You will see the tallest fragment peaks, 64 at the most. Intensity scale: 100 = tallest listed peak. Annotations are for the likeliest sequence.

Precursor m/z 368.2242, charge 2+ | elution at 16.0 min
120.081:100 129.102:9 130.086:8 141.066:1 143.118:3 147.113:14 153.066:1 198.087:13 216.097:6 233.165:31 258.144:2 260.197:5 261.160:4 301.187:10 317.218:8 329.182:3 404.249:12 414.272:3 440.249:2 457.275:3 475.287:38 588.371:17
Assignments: y1 +K = 147.11, y2 +L = 260.20, y3 +G = 317.22, y4 +S = 404.25, y5 +A = 475.29, y6 +L = 588.37, b2 +FL = 261.16, y1-18 = 129.10, y1-17 = 130.09, y5-18 = 457.28, a2 = 233.17, int ASG-18 = 198.09, int ASG = 216.10, int SGL = 258.14, int LASG = 329.18, immonium F = 120.08
Hits:
#1 FLASGLK [99%]
Explained intensity: 93%
Backbone bonds with an ion: 6 of 6
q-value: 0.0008
From protein: Polyamine aminopropyltransferase (speE, P66834)
Protein positions: 254-260
Precursor neutral mass: 734.434 Da
Order not shown by the fragments: none

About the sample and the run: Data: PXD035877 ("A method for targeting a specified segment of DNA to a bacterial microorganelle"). The analysed material came from Escherichia coli. The study repurposes the Citrobacter freundii propanediol utilisation (Pdu) microcompartment, expressed in Escherichia coli, to package a specified DNA segment via an engineered LacI repressor targeted into the shell lumen. Twin-Strep-tagged microcompartments were affinity-purified, separated by SDS-PAGE, and selected gel bands were analysed by mass spectrometry to identify shell proteins and the PduD(1-18)-LacI-EGFP fusion. Recorded for this sample: strain: JW0336 (Keio collection, lacI deletion); material: affinity-purified Pdu microcompartments; treatment: L-arabinose induction; dose: 0.4% L-arabinose; time: 1 h induction; medium: M9 minimal medium with 0.2% glucose; extract: SDS-PAGE gel band tryptic digest; method: nanoLC C18, solariX XR FT-ICR, HCD MS/MS. Digestion was done with trypsin. MS/MS fragmentation: HCD.